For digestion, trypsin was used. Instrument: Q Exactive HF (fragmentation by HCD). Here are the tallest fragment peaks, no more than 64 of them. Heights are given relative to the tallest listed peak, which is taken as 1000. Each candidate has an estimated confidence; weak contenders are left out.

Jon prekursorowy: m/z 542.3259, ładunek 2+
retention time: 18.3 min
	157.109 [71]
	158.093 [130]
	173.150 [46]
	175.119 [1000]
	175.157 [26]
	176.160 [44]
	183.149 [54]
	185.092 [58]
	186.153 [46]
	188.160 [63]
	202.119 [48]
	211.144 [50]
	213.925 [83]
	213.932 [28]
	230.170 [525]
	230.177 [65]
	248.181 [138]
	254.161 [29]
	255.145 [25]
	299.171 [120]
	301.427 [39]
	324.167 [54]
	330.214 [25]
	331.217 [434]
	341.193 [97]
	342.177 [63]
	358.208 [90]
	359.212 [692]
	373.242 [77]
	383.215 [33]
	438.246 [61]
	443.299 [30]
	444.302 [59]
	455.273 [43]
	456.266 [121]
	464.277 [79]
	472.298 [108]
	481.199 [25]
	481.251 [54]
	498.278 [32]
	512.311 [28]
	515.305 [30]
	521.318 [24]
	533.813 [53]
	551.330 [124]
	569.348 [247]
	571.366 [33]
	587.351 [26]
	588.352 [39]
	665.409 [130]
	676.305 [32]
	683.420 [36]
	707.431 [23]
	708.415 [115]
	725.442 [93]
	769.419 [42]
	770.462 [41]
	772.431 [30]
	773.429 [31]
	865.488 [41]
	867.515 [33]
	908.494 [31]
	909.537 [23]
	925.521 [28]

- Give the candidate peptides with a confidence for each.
  (tmt)-EPLPSRR (95%)

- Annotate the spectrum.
  175.119 y1; 331.217 y2; 515.305 y4; 725.442 y6; 359.212 b1; 456.266 b2; 569.348 b3; 909.537 b6; 455.273 b6^2; 157.109 y1-18; 158.093 y1-17; 498.278 y4-17; 707.431 y6-18; 708.415 y6-17; 533.813 p-17^2; 183.149 internal PL-28; 185.092 internal PS; 211.144 internal PL; 341.193 internal PSR; 551.330 internal PLPSR; 230.170 intact tag

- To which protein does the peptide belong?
  RNA-binding motif protein, X chromosome (Rbmx, Q9WV02), residues 197 to 203 (shared; other genes: 2).